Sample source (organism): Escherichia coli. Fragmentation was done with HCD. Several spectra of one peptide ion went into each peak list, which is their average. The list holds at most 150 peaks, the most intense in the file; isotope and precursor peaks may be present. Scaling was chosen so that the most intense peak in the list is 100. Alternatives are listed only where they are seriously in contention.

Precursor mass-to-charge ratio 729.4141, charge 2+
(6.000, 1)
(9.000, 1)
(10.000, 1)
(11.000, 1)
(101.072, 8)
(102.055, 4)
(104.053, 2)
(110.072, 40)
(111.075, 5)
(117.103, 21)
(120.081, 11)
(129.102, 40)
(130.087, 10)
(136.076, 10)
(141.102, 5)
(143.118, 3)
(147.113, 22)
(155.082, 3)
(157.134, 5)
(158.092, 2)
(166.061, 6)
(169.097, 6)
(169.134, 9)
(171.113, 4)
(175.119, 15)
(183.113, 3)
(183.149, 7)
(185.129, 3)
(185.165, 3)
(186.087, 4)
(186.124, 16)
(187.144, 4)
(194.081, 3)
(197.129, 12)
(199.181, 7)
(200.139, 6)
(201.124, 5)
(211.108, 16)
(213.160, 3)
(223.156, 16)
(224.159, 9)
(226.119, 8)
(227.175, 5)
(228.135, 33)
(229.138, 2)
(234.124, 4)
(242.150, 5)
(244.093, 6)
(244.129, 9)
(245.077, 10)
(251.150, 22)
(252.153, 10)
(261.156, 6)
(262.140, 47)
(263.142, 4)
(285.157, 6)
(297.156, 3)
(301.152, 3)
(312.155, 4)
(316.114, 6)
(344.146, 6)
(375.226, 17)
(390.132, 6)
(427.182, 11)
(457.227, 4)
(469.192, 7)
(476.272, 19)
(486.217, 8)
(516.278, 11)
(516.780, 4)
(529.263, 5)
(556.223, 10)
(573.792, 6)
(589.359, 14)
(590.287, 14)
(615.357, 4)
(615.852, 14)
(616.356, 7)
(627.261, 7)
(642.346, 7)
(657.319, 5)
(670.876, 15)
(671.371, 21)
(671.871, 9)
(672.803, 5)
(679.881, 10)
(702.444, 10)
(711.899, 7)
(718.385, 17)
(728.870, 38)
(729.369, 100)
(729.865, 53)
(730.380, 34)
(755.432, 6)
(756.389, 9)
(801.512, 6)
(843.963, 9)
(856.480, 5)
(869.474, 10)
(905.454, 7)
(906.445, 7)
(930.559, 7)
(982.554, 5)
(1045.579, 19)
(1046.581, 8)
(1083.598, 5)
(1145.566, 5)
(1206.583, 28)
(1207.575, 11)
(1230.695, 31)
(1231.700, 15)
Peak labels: 147.113 -> y1 | 262.140 -> y2 | 375.226 -> y3 | 476.272 -> y4 | 589.359 -> y5 | 702.444 -> y6 | 801.512 -> y7 | 930.559 -> y8 | 1045.579 -> y9 | 1230.695 -> y11 | 615.852 -> y11^2 | 679.881 -> y12^2 | 228.135 -> b2 | 285.157 -> b3 | 657.319 -> b6 | 756.389 -> b7 | 869.474 -> b8 | 982.554 -> b9 | 1083.598 -> b10 | 129.102 -> y1-H2O | 130.087 -> y1-NH3 | 244.129 -> y2-H2O | 670.876 -> y12-H2O^2 | 671.371 -> y12-NH3^2 | 211.108 -> b2-NH3 | 200.139 -> a2 | 301.152 -> GKD internal | 344.146 -> DEV internal | 457.227 -> DEVI internal | 101.072 -> Q immonium | 102.055 -> E immonium | 229.138 -> b2 isotope | 263.142 -> y2 isotope | 616.356 -> y11^2 isotope | 671.871 -> y12-NH3^2 isotope | 1046.581 -> y9 isotope | 1231.700 -> y11 isotope
Ranked matches:
1. VQGKDEVILTLN[Deamidated]K	99%
Modifications: deamidation on N12 | Calculated monoisotopic mass: 1456.8137 Da | Share of listed intensity explained: 38% | Protein's organism: Escherichia coli